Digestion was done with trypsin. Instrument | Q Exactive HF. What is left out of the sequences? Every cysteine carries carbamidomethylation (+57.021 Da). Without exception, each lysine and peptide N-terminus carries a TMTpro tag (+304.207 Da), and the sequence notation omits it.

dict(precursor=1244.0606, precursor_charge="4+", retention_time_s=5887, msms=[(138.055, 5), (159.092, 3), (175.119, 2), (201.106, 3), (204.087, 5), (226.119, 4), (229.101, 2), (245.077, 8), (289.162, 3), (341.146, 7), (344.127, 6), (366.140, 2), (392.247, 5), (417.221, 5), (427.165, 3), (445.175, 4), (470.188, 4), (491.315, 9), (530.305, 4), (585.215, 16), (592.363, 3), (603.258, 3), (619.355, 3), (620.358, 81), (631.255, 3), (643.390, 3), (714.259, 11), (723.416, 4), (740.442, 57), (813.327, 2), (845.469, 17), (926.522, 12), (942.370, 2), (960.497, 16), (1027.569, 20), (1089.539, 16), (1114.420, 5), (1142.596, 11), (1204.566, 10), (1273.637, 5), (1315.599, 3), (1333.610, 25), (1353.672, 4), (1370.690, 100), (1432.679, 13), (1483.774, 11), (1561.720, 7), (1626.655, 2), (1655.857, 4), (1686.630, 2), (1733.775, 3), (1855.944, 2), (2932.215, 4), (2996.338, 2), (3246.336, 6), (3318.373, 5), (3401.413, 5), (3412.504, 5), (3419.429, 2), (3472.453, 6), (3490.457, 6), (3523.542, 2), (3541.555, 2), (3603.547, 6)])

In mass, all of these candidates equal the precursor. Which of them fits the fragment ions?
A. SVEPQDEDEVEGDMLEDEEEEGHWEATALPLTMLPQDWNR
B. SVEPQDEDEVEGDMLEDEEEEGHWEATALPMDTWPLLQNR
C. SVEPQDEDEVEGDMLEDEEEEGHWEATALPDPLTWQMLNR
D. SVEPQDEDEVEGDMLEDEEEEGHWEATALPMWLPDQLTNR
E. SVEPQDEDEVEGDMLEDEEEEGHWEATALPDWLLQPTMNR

SVEPQDEDEVEGDMLEDEEEEGHWEATALPMDTWPLLQNR, listed as B.

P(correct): 99%
Matched peaks:
* 159.092 = immonium W
* 175.119 = y1
* 201.106 = internal PM-CO
* 226.119 = internal PQ
* 229.101 = internal PM
* 245.077 = internal DE
* 289.162 = y2
* 341.146 = internal PQD
* 344.127 = internal PMD
* 392.247 = b1
* 417.221 = y3
* 445.175 = internal PMDT
* 470.188 = internal EPQD
* 491.315 = b2
* 530.305 = y4
* 585.215 = internal PQDED
* 592.363 = a3
* 620.358 = b3
* 631.255 = internal PMDTW
* 643.390 = y5
* 714.259 = internal PQDEDE
* 723.416 = y6-NH3
* 740.442 = y6
* 845.469 = b5
* 926.522 = y7
* 960.497 = b6
* 1027.569 = y8
* 1089.539 = b7
* 1142.596 = y9
* 1204.566 = b8
* 1273.637 = y10
* 1315.599 = b9-H2O
* 1333.610 = b9
* 1353.672 = y11-NH3
* 1370.690 = y11
* 1432.679 = b10
* 1483.774 = y12
* 1561.720 = b11
* 1655.857 = y14
* 1733.775 = b13
* 1855.944 = y16
* 2932.215 = b23
* 2996.338 = y25
* 3318.373 = b26
* 3401.413 = b27-H2O
* 3412.504 = y29
* 3419.429 = b27
* 3472.453 = b28-H2O
* 3490.457 = b28
* 3523.542 = y30-H2O
* 3541.555 = y30
* 3603.547 = b29